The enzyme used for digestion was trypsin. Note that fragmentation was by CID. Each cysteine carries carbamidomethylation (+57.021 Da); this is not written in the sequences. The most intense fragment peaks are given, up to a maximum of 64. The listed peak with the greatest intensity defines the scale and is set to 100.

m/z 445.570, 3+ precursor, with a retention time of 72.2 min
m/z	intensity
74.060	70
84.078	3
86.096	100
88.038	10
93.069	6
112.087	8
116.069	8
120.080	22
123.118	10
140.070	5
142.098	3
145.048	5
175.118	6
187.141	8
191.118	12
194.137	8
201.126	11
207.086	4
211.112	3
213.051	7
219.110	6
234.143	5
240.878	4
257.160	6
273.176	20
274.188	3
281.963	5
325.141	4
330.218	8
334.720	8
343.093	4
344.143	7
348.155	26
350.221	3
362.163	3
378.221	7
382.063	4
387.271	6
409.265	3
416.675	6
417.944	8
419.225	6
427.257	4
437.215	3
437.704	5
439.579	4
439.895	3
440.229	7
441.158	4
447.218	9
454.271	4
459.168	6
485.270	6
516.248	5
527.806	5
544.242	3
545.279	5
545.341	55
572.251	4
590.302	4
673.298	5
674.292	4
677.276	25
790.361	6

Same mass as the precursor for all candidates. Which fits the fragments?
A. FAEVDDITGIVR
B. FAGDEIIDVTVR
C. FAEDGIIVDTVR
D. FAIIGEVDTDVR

It is A, FAEVDDITGIVR.

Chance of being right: 99%
What each peak is: 74.06: imm. T; 86.10: imm. L/I; 88.04: imm. D; 112.09: imm. R-NH3; 120.08: imm. F; 175.12: y1; 191.12: a2; 194.14: y3^2+; 219.11: b2; 257.16: y2-NH3; 273.18: y5^2+; 274.19: y2; 344.14: internal EVD; 348.16: b3; 378.22: y7-H2O^2+; 387.27: y3; 419.23: a4; 439.90: prec-NH3^3+; 447.22: b4; 459.17: internal EVDD; 485.27: y9-H2O^2+; 544.24: b5-H2O; 545.34: y5; 677.28: b6; 790.36: b7